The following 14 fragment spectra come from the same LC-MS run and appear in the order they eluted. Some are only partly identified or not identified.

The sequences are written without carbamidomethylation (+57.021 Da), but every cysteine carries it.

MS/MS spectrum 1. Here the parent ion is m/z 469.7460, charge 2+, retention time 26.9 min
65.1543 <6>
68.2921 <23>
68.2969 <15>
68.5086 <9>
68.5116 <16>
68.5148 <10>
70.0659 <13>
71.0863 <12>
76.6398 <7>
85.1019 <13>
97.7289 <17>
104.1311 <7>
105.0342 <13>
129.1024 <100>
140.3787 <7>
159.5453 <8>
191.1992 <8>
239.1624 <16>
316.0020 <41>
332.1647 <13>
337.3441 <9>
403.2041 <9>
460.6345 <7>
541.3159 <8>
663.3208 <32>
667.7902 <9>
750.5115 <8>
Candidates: unknown

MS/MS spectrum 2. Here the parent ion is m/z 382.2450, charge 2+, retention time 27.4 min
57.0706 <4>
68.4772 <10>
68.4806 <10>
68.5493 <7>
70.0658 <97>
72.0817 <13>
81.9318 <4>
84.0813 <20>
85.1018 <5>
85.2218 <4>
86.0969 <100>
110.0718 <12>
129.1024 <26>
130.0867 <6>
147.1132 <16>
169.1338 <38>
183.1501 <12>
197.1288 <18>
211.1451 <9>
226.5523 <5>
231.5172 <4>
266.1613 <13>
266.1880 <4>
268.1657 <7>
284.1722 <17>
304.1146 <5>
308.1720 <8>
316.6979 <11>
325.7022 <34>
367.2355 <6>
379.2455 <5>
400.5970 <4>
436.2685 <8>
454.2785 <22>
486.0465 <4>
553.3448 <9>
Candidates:
- LPVAVHK	85%
Modified residues: none
Chemical formula: C36H62N10O8
Theoretical neutral mass: 762.4752 Da
Mass error: +0.3 ppm
Matched intensity: 85%
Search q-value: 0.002
What each peak is: immonium P 70.0658 | immonium V 72.0817 | immonium K-NH3 84.0813 | immonium L/I 86.0969 | immonium H 110.0718 | y1-H2O+ 129.1024 | y1-NH3+ 130.0867 | y1+ 147.1132 | PV-CO internal 169.1338 | a2+ 183.1501 | PV internal 197.1288 | b2+ 211.1451 | y2-H2O+ 266.1613 | PVA internal 268.1657 | y2+ 284.1722 | AVH internal 308.1720 | y6++ 325.7022 | PVAV internal 367.2355 | y4-H2O+ 436.2685 | y4+ 454.2785 | y5+ 553.3448

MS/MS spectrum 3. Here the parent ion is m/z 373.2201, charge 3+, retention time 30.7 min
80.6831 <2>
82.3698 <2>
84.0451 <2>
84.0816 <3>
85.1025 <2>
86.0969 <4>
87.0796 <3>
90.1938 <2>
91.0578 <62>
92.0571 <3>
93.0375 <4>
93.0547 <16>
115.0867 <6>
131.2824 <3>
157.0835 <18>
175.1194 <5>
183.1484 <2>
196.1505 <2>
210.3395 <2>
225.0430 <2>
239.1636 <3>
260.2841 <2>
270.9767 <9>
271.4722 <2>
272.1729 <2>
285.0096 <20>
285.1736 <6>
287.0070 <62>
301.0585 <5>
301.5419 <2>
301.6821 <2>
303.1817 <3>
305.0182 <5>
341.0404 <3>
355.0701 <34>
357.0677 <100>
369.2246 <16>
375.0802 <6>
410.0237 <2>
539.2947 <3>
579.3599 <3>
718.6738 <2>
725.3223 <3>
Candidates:
- ANKQPPLPPR	45%
What each peak is: immonium Q-NH3 84.0451 | immonium K-NH3 84.0816 | immonium L/I 86.0969 | y1+ 175.1194 | y2+ 272.1729 | y3+ 369.2246 | b5+ 539.2947 | y5+ 579.3599

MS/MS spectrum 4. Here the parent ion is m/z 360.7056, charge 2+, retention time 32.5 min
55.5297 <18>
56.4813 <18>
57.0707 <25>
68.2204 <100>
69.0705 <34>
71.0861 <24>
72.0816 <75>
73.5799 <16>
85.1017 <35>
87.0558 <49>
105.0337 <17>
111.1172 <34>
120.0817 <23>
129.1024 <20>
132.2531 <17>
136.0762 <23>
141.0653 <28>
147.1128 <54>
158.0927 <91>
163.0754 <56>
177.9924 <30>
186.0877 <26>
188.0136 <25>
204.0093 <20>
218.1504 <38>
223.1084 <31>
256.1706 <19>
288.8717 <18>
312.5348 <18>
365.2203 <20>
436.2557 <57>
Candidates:
- NAVAFAK	85%
Modified residues: none
Chemical formula: C33H53N9O9
Theoretical neutral mass: 719.3966 Da
Mass error: +0.0 ppm
Matched intensity: 43%
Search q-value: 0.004
What each peak is: immonium V 72.0816 | a1+ 87.0558 | immonium F 120.0817 | y1-H2O+ 129.1024 | y1+ 147.1128 | a2+ 158.0927 | b2+ 186.0877 | y2+ 218.1504 | y3+ 365.2203 | y4+ 436.2557

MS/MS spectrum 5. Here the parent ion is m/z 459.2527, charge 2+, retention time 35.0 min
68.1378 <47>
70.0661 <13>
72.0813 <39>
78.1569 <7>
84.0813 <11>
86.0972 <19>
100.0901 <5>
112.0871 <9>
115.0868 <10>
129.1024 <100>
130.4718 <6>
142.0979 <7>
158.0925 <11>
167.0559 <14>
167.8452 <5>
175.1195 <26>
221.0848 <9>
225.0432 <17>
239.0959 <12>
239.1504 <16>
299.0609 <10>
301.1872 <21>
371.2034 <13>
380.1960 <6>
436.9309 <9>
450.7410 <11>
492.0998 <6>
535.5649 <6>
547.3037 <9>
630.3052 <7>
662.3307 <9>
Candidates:
- VRDMQLR	80%
What each peak is: immonium V 72.0813 | immonium L/I 86.0972 | immonium R-NH3 112.0871 | y1-NH3+ 158.0925 | y1+ 175.1195 | b2-NH3+ 239.1504 | b3+ 371.2034 | parent-NH3++ 450.7410 | y4+ 547.3037 | b5+ 630.3052 | y5+ 662.3307

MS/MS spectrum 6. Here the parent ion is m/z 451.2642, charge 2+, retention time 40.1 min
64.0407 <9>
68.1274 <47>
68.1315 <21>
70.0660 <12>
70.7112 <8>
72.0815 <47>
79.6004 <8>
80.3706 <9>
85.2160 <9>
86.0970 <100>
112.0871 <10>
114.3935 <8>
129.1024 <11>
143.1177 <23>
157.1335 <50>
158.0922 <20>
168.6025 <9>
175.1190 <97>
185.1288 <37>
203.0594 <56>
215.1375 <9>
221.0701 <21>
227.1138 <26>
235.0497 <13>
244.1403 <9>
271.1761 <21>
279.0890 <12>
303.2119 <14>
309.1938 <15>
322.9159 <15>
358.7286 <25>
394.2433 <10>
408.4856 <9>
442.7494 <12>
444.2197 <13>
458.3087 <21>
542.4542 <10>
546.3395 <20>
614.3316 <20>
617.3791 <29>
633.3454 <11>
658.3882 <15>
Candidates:
- SRAEGILR	55%
What each peak is: immonium L/I 86.0970 | immonium R-NH3 112.0871 | y1-NH3+ 158.0922 | y1+ 175.1190 | b2-NH3+ 227.1138 | b2+ 244.1403 | y2-NH3+ 271.1761 | parent-NH3++ 442.7494 | b4+ 444.2197 | y4+ 458.3087 | b6+ 614.3316 | y6+ 658.3882

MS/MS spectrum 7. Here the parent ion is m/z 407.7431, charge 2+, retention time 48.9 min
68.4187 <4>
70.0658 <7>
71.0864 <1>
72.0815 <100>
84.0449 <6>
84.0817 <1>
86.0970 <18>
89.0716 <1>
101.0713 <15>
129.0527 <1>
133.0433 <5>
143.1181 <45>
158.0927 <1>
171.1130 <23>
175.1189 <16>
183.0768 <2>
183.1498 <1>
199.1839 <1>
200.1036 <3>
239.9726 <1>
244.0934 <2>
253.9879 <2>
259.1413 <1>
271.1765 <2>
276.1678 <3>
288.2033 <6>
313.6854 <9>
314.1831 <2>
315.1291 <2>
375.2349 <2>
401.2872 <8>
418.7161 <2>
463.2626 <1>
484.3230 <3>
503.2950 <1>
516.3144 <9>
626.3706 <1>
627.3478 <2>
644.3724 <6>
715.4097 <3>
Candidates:
- VAQDILR	95%
Modified residues: none
Chemical formula: C35H63N11O11
Theoretical neutral mass: 813.4709 Da
Mass error: +1.0 ppm
Matched intensity: 86%
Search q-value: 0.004
What each peak is: immonium V 72.0815 | immonium Q-NH3 84.0449 | immonium L/I 86.0970 | immonium Q 101.0713 | a2+ 143.1181 | y1-NH3+ 158.0927 | b2+ 171.1130 | y1+ 175.1189 | AQ internal 200.1036 | QD internal 244.0934 | a3+ 271.1765 | y2+ 288.2033 | y5-H2O++ 313.6854 | AQD internal 315.1291 | y3+ 401.2872 | y4+ 516.3144 | y5-NH3+ 627.3478 | y5+ 644.3724 | y6+ 715.4097

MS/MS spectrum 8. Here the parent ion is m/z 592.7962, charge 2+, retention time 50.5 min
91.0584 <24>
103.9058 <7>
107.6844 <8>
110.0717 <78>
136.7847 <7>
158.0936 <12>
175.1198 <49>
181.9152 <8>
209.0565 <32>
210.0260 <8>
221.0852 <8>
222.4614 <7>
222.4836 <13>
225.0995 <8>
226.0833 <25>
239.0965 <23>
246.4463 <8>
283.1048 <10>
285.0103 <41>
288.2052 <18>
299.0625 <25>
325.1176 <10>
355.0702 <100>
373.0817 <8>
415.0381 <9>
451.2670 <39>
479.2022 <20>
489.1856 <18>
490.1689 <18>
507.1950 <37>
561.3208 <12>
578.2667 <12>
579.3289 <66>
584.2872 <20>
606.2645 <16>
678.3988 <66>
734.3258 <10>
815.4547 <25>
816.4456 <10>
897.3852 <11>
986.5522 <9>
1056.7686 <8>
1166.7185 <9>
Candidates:
- [-17.0265]-QNGSHVQYLR	98%
Modified residues: cyclisation to pyroglutamate on the N-terminus
Chemical formula: C51H77N17O16
Theoretical neutral mass: 1183.5734 Da
Mass error: +3.7 ppm
Matched intensity: 63%
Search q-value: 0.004
What each peak is: immonium H 110.0717 | y1-NH3+ 158.0936 | y1+ 175.1198 | b2-NH3+ 209.0565 | SH internal 225.0995 | b2+ 226.0833 | b3+ 283.1048 | y2+ 288.2052 | y3+ 451.2670 | a5+ 479.2022 | b5-H2O+ 489.1856 | b5-NH3+ 490.1689 | b5+ 507.1950 | y4-H2O+ 561.3208 | a6+ 578.2667 | y4+ 579.3289 | parent-NH3++ 584.2872 | b6+ 606.2645 | y5+ 678.3988 | b7+ 734.3258 | y6+ 815.4547 | b8+ 897.3852

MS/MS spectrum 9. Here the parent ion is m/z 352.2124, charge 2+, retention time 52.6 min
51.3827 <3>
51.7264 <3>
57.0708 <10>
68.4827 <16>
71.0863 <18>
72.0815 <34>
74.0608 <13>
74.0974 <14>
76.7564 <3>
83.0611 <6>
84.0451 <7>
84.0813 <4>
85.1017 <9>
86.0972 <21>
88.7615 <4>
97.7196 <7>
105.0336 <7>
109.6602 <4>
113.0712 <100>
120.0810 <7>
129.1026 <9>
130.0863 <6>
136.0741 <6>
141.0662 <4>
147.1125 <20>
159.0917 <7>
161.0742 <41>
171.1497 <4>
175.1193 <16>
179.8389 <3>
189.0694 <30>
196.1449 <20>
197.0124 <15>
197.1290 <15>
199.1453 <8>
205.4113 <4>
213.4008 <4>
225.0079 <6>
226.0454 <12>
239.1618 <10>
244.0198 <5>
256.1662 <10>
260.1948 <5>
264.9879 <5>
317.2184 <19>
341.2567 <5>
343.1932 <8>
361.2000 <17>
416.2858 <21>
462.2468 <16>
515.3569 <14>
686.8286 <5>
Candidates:
- GMVVAVK	60%
What each peak is: immonium V 72.0815 | immonium K-NH3 84.0813 | y1-H2O+ 129.1026 | y1-NH3+ 130.0863 | y1+ 147.1125 | a2+ 161.0742 | b2+ 189.0694 | y3+ 317.2184 | y4+ 416.2858 | y5+ 515.3569

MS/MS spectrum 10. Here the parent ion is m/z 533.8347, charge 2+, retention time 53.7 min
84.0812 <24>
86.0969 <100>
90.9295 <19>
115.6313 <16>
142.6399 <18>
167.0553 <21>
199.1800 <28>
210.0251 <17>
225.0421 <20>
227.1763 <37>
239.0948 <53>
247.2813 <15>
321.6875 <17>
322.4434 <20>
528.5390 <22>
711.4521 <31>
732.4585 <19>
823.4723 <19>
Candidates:
- LLEPRPTIK	45%
What each peak is: immonium K-NH3 84.0812 | immonium L/I 86.0969 | a2+ 199.1800 | b2+ 227.1763 | y6+ 711.4521 | y7-NH3+ 823.4723

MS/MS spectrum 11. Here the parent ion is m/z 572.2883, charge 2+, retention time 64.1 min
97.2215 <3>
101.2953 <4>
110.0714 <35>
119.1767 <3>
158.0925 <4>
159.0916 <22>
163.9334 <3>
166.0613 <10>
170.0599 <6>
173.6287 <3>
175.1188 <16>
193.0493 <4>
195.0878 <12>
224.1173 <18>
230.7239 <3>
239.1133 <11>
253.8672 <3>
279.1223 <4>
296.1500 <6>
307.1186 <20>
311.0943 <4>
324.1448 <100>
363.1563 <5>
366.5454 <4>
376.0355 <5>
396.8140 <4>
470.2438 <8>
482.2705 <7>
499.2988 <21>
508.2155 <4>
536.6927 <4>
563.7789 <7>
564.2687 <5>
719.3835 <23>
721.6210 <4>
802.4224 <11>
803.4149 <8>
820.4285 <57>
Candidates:
- WHTGYPGGLR	90%
Modified residues: none
Chemical formula: C53H74N16O13
Theoretical neutral mass: 1142.5621 Da
Mass error: -0.1 ppm
Matched intensity: 70%
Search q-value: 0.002
What each peak is: immonium H 110.0714 | y1-NH3+ 158.0925 | immonium W 159.0916 | y1+ 175.1188 | HT internal 239.1133 | a2+ 296.1500 | b2+ 324.1448 | y9-H2O++ 470.2438 | y5-NH3+ 482.2705 | y5+ 499.2988 | parent-NH3++ 563.7789 | y7+ 719.3835 | y8-H2O+ 802.4224 | y8+ 820.4285

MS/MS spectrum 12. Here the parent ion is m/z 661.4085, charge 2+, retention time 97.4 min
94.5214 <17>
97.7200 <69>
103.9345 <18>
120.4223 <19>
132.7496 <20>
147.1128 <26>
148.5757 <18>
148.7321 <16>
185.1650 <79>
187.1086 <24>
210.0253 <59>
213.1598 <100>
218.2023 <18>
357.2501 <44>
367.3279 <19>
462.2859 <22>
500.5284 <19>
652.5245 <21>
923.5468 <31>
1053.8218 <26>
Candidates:
- VLVSPEVAAVPLK	80%
What each peak is: y1+ 147.1128 | a2+ 185.1650 | VS internal 187.1086 | b2+ 213.1598 | y3+ 357.2501 | y9++ 462.2859

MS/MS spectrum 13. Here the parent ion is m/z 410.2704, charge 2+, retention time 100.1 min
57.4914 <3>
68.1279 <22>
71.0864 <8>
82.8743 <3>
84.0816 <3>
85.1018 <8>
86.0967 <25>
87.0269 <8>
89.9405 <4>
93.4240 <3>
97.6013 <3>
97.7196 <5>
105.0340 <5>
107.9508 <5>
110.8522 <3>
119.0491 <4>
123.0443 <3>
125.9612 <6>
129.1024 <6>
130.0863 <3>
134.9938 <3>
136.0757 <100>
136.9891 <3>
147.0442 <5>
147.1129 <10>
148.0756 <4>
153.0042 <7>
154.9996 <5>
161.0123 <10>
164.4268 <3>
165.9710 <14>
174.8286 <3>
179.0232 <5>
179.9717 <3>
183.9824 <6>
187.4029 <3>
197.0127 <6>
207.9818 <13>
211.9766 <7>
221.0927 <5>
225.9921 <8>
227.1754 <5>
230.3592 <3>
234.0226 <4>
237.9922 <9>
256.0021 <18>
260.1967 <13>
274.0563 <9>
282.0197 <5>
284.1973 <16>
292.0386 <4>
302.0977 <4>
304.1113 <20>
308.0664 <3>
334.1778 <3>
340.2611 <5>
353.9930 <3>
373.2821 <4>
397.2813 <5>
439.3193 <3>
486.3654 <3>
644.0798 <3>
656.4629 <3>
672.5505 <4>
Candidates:
- YGLLILK	85%
Modified residues: none
Chemical formula: C41H70N8O9
Theoretical neutral mass: 818.5266 Da
Mass error: -0.4 ppm
Matched intensity: 41%
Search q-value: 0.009
What each peak is: immonium K-NH3 84.0816 | immonium L/I 86.0967 | y1-H2O+ 129.1024 | y1-NH3+ 130.0863 | immonium Y 136.0757 | y1+ 147.1129 | b2+ 221.0927 | y2+ 260.1967 | GLL internal 284.1973 | b3+ 334.1778 | LLI internal 340.2611 | y3+ 373.2821 | GLLI internal 397.2813 | y4+ 486.3654 | y6+ 656.4629

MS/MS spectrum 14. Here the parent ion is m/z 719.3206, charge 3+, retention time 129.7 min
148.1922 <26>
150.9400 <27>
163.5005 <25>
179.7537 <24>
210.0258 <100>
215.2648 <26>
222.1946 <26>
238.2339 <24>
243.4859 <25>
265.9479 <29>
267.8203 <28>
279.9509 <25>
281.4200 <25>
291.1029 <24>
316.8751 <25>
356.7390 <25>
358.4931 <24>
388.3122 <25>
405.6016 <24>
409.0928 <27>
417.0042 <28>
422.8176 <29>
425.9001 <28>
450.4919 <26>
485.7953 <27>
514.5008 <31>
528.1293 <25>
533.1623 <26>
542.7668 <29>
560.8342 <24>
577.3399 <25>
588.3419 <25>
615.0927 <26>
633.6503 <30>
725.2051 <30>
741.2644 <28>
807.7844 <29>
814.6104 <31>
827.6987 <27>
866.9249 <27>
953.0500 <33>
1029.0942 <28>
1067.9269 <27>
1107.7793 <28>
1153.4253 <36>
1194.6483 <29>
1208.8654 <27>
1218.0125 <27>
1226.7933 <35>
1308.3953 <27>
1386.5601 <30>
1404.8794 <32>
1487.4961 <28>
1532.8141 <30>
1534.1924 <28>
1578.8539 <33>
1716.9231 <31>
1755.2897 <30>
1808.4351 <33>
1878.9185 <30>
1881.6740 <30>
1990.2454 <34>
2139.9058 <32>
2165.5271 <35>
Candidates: no reliable match

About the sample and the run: Source organism: Chlamydomonas reinhardtii. The study characterises the mitochondrial ribosome of the green alga Chlamydomonas reinhardtii by biochemistry, cryo-EM, cryo-ET and amiRNA knockdowns. Mitoribosomes were isolated from purified mitochondria by sucrose density gradients, and gradient fractions were analysed by nanoLC-MS/MS to identify their protein composition. Only one run is deposited here. The digesting enzyme was trypsin. Instrument | Q Exactive.